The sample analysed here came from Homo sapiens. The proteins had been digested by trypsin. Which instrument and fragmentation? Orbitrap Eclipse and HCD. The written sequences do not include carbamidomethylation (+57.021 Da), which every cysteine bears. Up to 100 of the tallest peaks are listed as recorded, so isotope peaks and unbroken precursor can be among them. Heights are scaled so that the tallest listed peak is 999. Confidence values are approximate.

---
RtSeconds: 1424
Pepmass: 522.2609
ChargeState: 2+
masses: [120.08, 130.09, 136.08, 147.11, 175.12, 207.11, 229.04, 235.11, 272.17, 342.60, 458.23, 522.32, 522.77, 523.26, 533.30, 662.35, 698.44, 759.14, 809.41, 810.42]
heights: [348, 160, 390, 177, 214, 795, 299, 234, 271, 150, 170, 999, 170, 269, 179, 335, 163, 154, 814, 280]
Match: AYFETERK 0.98
Calculated mass: 1042.5084 Da
Explained intensity: 56%
Backbone bonds with an ion: 4 of 7
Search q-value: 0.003
From protein: Eukaryotic peptide chain release factor GTP-binding subunit ERF3B (GSPT2, Q8IYD1)
Observed mass: 1042.507 Da
Order not shown by the fragments: A1-Y2, T5-R7
Identified fragments: {"147.11": "y1", "533.30": "y4", "662.35": "y5", "809.41": "y6", "235.11": "b2", "130.09": "y1-NH3", "207.11": "a2", "120.08": "F immonium", "136.08": "Y immonium", "810.42": "y6 isotope"}